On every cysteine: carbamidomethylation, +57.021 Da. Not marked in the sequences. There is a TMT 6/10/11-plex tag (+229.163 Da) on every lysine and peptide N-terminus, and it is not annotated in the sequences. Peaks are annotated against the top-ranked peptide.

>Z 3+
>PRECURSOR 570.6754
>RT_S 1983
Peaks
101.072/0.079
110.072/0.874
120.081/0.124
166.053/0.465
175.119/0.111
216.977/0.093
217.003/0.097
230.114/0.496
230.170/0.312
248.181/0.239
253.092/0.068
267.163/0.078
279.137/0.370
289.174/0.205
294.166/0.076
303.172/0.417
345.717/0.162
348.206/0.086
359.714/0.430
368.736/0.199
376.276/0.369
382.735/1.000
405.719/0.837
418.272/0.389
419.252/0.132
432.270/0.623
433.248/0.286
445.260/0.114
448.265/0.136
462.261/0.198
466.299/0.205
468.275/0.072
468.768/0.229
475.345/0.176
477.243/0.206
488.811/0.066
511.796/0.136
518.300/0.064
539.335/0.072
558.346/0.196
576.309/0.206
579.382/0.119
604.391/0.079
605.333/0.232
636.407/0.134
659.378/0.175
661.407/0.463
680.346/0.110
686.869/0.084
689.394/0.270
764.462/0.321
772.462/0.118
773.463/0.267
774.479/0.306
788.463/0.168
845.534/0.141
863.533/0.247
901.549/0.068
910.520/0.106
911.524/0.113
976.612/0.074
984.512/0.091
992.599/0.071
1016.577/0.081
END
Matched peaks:
110.072 → Imm-H
120.081 → Imm-F
230.170 → whole tag
294.166 → b3-18(2+)
303.172 → b3(2+)
359.714 → b4(2+)
376.276 → y1
433.248 → b5(2+)
468.275 → b2
468.768 → b6(2+)
475.345 → y2
604.391 → y3
605.333 → b3
661.407 → y4
845.534 → y6
992.599 → y7
Suggested sequence: HTHLFALGEVK (very strong, 99%)
Mods: only the fixed ones
Intensity explained: 30%
Bond coverage: 9 of 10
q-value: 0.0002
Precursor neutral mass: 1709.004 Da
Order taken from the database: H1-T2
Likely interfering peptide: SQIHDIVLVGGSTR, 3+, precursor 571.00. Ions: y1 175.119, b2 445.260, y5 477.243, b3 558.346, y6 576.309, y7 689.394, y8 788.463, y9 901.549, y10 1016.577

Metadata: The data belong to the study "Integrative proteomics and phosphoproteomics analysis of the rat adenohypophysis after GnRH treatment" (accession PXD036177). The sample originates from Rattus norvegicus. Conditions of this sample: material: adenohypophysis; multiplexed conditions: negative control and GnRH (gonadorelin) treated. Peptides were produced with trypsin as the protease. Which instrument and fragmentation? Q Exactive HF and HCD.